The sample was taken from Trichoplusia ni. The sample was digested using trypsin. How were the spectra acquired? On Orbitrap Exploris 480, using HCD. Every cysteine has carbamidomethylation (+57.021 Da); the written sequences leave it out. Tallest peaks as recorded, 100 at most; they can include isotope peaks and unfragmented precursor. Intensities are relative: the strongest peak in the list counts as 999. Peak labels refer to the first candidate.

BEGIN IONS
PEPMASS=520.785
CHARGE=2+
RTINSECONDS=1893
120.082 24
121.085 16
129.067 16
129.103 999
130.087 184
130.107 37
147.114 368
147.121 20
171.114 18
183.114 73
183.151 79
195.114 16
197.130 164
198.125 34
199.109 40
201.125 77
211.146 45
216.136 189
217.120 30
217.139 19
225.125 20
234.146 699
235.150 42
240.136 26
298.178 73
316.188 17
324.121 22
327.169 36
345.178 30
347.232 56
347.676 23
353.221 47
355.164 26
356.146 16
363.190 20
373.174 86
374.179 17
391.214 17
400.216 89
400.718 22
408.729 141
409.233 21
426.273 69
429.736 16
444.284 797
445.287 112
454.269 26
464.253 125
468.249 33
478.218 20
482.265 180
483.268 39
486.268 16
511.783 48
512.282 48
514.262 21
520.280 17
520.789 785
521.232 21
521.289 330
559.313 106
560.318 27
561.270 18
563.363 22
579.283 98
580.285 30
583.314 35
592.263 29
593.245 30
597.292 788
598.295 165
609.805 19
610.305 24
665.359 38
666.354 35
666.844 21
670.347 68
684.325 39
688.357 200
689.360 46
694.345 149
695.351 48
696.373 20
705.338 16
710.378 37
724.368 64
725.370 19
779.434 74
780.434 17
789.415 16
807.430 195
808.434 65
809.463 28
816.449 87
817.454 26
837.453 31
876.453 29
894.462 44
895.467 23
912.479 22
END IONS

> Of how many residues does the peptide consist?
Length: 9 residues.

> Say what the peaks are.
y1 = 147.114 | y2 = 234.146 | y3 = 347.232 | y4 = 444.284 | y5 = 559.313 | y6 = 688.357 | y7 = 816.449 | y7 2+ = 408.729 | b2 = 225.125 | b3 = 353.221 | b4 = 482.265 | b5 = 597.292 | b6 = 694.345 | b6 2+ = 347.676 | b7 = 807.430 | b8 = 894.462 | y1-H2O = 129.103 | y1-NH3 = 130.087 | y2-H2O = 216.136 | y2-NH3 = 217.120 | y4-H2O = 426.273 | y6-H2O = 670.347 | y7-NH3 2+ = 400.216 | b4-H2O = 464.253 | b5-H2O = 579.283 | b7-H2O = 789.415 | b8-H2O = 876.453 | a2 = 197.130 | a4 = 454.269 | a6 = 666.354 | a7 = 779.434 | parent-H2O 2+ = 511.783 | parent 2+ = 520.789 | internal LS-H2O = 183.114 | internal PL-CO = 183.151 | internal LS = 201.125 | internal PL = 211.146 | internal PLS = 298.178 | internal KED-H2O = 355.164 | internal KED = 373.174 | y1-H2O isotope = 130.107 | y2-H2O isotope = 217.139 | y2 isotope = 235.150 | internal KED isotope = 374.179 | y7-NH3 2+ isotope = 400.718 | y7 2+ isotope = 409.233 | y4 isotope = 445.287 | b4 isotope = 483.268 | parent-H2O 2+ isotope = 512.282 | parent 2+ isotope = 521.289 | y5 isotope = 560.318 | b5-H2O isotope = 580.285 | b5 isotope = 598.295 | y6 isotope = 689.360 | b6 isotope = 695.351 | a7 isotope = 780.434 | b7 isotope = 808.434 | y7 isotope = 817.454 | b8 isotope = 895.467

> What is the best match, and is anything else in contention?
[-17.0265]-QIKEDPLSK
Assignment confidence: 99%

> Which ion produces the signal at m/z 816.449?
m/z 816.449: y7, the last 7 residues (KEDPLSK), charge 1+.

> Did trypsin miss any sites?
The number of missed sites is 1: after K3.

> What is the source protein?
Eukaryotic translation initiation factor 4 gamma 3 isoform X1 (LOC113495640, A0A7E5VPR5), residues 876 to 884.